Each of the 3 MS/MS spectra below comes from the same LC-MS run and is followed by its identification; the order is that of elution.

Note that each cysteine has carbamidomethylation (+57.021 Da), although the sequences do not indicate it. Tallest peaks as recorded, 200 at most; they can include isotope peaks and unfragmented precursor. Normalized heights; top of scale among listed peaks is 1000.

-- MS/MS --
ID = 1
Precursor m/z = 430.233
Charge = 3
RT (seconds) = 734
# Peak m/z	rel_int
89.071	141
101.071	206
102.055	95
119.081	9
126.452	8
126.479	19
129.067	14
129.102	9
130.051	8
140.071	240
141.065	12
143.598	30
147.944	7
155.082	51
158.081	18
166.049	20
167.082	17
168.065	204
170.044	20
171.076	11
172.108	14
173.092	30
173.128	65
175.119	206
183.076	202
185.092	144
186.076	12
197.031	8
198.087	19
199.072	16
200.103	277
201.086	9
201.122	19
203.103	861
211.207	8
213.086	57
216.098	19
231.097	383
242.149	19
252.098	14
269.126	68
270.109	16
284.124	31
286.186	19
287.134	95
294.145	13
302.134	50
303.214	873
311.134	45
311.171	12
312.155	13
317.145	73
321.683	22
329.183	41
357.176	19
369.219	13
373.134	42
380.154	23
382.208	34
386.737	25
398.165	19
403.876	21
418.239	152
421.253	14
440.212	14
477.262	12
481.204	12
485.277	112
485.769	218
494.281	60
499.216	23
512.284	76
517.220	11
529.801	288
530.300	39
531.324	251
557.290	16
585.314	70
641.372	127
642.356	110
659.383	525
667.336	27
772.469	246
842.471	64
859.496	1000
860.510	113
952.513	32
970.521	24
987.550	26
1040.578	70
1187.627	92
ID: TEAQSLQLDKR - 0.99
Calculated monoisotopic mass: 1287.6783 Da
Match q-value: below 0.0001
Source protein: W2 domain-containing protein (SMACR_06459, A0A8S8ZMJ6)
Protein positions: 205-215
Precursor neutral mass: 1287.677 Da
Assignments:
* 859.496 = y7
* 303.214 = y2
* 203.103 = a2
* 659.383 = y5
* 231.097 = b2
* 529.801 = y9++
* 200.103 = AQ internal
* 531.324 = y4
* 772.469 = y6
* 485.769 = y8-NH3++
* 101.071 = Imm-Q
* 175.119 = y1
* 183.076 = EA-H2O internal
* 418.239 = y3
* 641.372 = y5-H2O
* 485.277 = y8-H2O++
* 642.356 = y5-NH3
* 287.134 = AQS internal
* 102.055 = Imm-E
* 1187.627 = y10
* 1040.578 = y9-H2O
* 585.314 = y10-H2O++
* 269.126 = AQS-H2O internal
* 173.128 = SL-CO internal
* 842.471 = y7-NH3
* 494.281 = y8++
* 213.086 = b2-H2O
* 302.134 = b3
* 329.183 = QSL internal
* 530.300 = y9++ isotope
* 284.124 = b3-H2O
* 143.598 = y2-NH3++
* 173.092 = EA-CO internal
* 987.550 = y8
* 386.737 = y6++
* 970.521 = y8-NH3
* 499.216 = b5-H2O
* 321.683 = y5-NH3++
* 201.122 = SL internal
* 216.098 = QS internal
* 198.087 = QS-H2O internal
* 286.186 = y2-NH3
* 242.149 = LQ internal
* 357.176 = QLD internal
* 421.253 = y7-H2O++
* 172.108 = AQ-CO internal
* 311.171 = QSL-H2O internal
* 517.220 = b5
* 201.086 = EA internal

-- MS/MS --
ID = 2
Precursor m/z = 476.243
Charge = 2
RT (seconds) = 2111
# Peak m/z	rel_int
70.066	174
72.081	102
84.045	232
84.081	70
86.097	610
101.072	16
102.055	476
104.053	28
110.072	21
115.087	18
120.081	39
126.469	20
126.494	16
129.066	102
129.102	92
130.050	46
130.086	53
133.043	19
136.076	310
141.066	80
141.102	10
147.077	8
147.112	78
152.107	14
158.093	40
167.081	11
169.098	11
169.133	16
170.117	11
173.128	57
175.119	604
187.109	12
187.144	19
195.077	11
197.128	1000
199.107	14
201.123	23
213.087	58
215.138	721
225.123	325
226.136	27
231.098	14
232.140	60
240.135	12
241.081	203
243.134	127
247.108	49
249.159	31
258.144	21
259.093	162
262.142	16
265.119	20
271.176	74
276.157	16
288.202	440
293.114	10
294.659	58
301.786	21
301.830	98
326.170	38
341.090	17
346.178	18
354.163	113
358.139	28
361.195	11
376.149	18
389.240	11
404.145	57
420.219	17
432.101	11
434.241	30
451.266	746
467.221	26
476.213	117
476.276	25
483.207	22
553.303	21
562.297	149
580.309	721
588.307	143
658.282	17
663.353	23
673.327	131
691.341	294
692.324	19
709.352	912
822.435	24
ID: ELEEYLR - 0.99
Calculated monoisotopic mass: 950.4709 Da
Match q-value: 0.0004
Source protein: Uncharacterized protein (SMACR_03363, A0A8S8ZPW8)
Protein positions: 17-23
Precursor neutral mass: 950.471 Da
Assignments:
* 709.352 = y5
* 451.266 = y3
* 580.309 = y4
* 215.138 = a2
* 86.097 = Imm-L/I
* 175.119 = y1
* 102.055 = a1
* 288.202 = y2
* 225.123 = b2-H2O
* 136.076 = Imm-Y
* 691.341 = y5-H2O
* 84.045 = Imm-E-H2O
* 241.081 = EE-H2O internal
* 259.093 = EE internal
* 562.297 = y4-H2O
* 243.134 = b2
* 354.163 = b3-H2O
* 271.176 = y2-NH3
* 158.093 = y1-NH3
* 434.241 = y3-NH3
* 822.435 = y6
* 483.207 = b4-H2O
* 265.119 = EY-CO internal
* 692.324 = y5-NH3
* 346.178 = y5-H2O++
* 231.098 = EE-CO internal
* 293.114 = EY internal

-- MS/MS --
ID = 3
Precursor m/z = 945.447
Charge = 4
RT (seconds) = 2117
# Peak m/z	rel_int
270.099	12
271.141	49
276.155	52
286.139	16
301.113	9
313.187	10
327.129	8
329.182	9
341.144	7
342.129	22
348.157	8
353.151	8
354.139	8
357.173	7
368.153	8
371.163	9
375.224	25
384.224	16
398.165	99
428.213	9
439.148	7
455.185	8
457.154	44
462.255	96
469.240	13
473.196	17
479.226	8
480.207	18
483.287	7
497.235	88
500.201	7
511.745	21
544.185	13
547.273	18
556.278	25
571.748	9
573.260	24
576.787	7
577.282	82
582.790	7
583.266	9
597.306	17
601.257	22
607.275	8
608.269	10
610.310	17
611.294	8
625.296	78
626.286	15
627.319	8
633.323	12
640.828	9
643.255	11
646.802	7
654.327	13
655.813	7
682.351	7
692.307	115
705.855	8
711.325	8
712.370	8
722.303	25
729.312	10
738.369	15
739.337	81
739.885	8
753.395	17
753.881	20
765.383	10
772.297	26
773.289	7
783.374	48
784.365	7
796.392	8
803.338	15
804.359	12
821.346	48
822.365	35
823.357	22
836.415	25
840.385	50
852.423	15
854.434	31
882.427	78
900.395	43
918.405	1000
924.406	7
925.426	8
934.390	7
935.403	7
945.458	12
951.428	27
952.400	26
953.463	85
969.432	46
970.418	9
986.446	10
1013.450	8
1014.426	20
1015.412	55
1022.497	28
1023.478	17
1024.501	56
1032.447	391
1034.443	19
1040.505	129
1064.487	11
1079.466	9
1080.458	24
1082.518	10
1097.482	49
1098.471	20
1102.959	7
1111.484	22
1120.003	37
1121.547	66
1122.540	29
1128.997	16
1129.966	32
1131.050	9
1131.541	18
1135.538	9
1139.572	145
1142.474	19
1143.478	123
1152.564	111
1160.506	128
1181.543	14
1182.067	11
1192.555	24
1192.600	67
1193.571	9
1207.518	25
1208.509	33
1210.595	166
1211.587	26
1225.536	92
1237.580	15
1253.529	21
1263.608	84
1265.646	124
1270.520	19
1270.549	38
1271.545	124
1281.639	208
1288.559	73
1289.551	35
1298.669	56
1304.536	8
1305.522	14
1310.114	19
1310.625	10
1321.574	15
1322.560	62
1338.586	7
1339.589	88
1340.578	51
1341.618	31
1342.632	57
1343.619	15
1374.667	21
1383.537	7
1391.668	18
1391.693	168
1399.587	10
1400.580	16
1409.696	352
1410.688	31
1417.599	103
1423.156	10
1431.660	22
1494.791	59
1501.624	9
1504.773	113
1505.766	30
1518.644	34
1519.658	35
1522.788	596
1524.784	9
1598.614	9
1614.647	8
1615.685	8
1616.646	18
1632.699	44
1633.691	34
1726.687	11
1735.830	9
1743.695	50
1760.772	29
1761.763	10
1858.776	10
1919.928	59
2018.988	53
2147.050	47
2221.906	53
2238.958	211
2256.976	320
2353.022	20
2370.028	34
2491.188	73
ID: EKPKGDQAGEVAAQIPDGQVQNTEQQNPEDDSVEK - 0.99
Calculated monoisotopic mass: 3777.7565 Da
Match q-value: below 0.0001
Source protein: DUF7907 domain-containing protein (SMACR_01984, A0A8S8ZJS3)
Protein positions: 207-241
Precursor neutral mass: 3777.759 Da
Assignments:
* 918.405 = y8
* 1522.788 = b15
* 1032.447 = y9
* 1409.696 = b14
* 2256.976 = y20
* 2238.958 = y20-H2O
* 1281.639 = b13
* 1391.693 = b14-H2O
* 1210.595 = b12
* 1139.572 = b11
* 1040.505 = b10
* 1160.506 = y10
* 1271.545 = y11-NH3
* 1143.478 = y10-NH3
* 692.307 = y6
* 1504.773 = b15-H2O
* 1417.599 = y12
* 398.165 = PDGQ internal
* 462.255 = y4
* 497.235 = PDGQV internal
* 1263.608 = b13-H2O
* 577.282 = y5
* 625.296 = PDGQVQ internal
* 1288.559 = y11
* 2491.188 = b24
* 1192.600 = b12-H2O
* 1121.547 = b11-H2O
* 1494.791 = a15
* 1919.928 = b19
* 1015.412 = y9-NH3
* 2018.988 = b20
* 276.155 = y2
* 1743.695 = y15-NH3
* 271.141 = AAQ internal
* 821.346 = y7
* 2147.050 = b21
* 1632.699 = y14
* 457.154 = PEDD internal
* 900.395 = y8-H2O
* 1270.549 = y11-H2O
* 1120.003 = y20-H2O++
* 1519.658 = y13 isotope
* 1518.644 = y13
* 2370.028 = y21
* 1633.691 = y14 isotope
* 1410.688 = b14 isotope
* 854.434 = b8
* 1505.766 = b15-H2O isotope
* 1760.772 = y15
* 1022.497 = b10-H2O
* 836.415 = b8-H2O
* 375.224 = y3
* 1080.458 = y19++
* 342.129 = PED internal
* 511.745 = b10-H2O++
* 1014.426 = y9-H2O
* 2353.022 = y21-NH3
* 1142.474 = y10-H2O
* 1310.114 = b25++
* 753.395 = b15-NH3++
* 473.196 = QNTE internal
* 1023.478 = b10-NH3
* 384.224 = AAQI internal
* 1128.997 = y20++
* 286.139 = GEV internal
* 1400.580 = y12-NH3
* 1237.580 = b24-NH3++
* 803.338 = y7-H2O
* 544.185 = PEDDS internal
* 643.255 = PEDDSV internal
* 1310.625 = b25++ isotope
* 1761.763 = y15 isotope
* 765.383 = b7-H2O
* 313.187 = AQI internal
* 1399.587 = y12-H2O
* 1501.624 = y13-NH3
* 571.748 = y10-H2O++
* 1131.050 = b22++
* 1135.538 = b32+++
* 301.113 = GDQ internal
* 1615.685 = y14-NH3
* 483.287 = b4
* 341.144 = NPE internal
* 357.173 = AGEV internal

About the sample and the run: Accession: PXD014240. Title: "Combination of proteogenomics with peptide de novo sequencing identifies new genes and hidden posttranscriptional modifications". The biological source of the sample is Sordaria macrospora. Conditions of this sample: strain: R19027 (wild type); genotype: wild type; genome: PRJNA391581; material: mycelium; time: 7 days; medium: BMM liquid medium; method: trypsin digestion, pH 8. Protease: trypsin.